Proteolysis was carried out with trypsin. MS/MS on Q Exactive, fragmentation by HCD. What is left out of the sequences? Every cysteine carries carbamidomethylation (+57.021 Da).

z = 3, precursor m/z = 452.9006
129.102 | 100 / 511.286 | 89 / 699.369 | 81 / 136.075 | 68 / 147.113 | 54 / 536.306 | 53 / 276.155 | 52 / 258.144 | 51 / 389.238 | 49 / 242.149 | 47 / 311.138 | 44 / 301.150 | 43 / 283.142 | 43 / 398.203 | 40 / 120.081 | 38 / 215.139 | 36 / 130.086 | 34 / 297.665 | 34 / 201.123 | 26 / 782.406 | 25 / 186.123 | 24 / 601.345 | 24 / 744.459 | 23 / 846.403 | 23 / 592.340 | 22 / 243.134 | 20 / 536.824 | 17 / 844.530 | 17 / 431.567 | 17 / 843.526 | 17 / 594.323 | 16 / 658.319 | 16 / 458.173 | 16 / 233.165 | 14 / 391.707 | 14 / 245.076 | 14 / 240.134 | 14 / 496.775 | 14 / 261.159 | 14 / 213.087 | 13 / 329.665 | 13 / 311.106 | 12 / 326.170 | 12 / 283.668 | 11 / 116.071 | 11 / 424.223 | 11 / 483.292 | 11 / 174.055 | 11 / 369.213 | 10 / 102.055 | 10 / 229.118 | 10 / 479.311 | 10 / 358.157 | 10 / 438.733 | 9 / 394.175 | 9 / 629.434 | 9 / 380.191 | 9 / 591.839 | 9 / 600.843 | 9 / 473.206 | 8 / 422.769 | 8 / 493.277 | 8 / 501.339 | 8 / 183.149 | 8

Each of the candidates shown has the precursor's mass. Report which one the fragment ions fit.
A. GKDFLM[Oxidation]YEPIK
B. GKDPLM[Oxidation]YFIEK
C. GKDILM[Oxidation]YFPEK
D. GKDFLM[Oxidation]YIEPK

Choice B, GKDPLM[Oxidation]YFIEK.

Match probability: 99%
Ion assignments:
  147.113 y1
  276.155 y2
  389.238 y3
  536.306 y4
  699.369 y5
  846.403 y6
  186.123 b2
  301.150 b3
  398.203 b4
  511.286 b5
  658.319 b6
  329.665 b6++
  129.102 y1-H2O
  130.086 y1-NH3
  258.144 y2-H2O
  782.406 y6-CH4SO
  283.142 b3-H2O
  380.191 b4-H2O
  493.277 b5-H2O
  594.323 b6-CH4SO
  483.292 a5
  431.567 parent-CH4SO+++
  213.087 internal DP
  215.139 internal IE-CO
  233.165 internal FI-CO
  243.134 internal IE
  261.159 internal FI
  311.106 internal M[Oxidation]Y
  311.138 internal YF
  326.170 internal DPL
  424.223 internal YFI
  458.173 internal M[Oxidation]YF
  473.206 internal DPLM[Oxidation]
  102.055 imm. E
  120.081 imm. F
  136.075 imm. Y